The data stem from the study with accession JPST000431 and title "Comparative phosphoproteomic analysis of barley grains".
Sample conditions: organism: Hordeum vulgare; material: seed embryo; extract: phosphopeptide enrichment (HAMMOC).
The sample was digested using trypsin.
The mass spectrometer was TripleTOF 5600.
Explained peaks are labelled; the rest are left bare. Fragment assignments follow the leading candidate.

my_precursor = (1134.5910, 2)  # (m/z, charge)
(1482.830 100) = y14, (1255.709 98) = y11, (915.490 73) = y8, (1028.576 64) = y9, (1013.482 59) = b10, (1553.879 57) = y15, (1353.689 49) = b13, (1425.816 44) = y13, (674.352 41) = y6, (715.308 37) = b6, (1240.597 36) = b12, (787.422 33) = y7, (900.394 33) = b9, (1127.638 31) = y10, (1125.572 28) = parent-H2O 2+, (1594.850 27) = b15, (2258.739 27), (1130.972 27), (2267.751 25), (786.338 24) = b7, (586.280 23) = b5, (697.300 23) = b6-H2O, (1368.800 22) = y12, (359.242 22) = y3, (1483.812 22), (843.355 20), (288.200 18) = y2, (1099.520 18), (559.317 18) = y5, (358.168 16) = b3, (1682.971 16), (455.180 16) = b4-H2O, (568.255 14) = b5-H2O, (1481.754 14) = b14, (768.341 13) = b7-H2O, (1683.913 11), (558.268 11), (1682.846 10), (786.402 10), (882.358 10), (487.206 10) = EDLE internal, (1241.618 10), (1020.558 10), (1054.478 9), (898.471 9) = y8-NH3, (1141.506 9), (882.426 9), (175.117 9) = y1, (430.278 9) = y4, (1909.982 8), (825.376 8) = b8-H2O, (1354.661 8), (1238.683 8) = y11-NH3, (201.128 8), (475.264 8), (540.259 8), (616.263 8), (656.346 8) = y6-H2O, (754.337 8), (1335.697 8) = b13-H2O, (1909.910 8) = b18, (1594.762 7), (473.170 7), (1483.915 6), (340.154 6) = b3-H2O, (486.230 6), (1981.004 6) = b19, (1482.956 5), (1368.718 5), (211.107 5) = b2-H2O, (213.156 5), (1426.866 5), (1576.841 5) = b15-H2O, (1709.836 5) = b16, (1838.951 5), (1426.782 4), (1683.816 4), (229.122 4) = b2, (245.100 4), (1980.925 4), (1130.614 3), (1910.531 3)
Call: EVEDLEAGGIQVIQIDEAALR (99%)
Mods: none; Molecular formula: C97H162N26O36; Intensity explained: 75%; Backbone bonds with an ion: 18 of 20; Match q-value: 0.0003; Neutral mass: 2267.167 Da; Order not fixed by the main ion series: E1-V2, D4-L5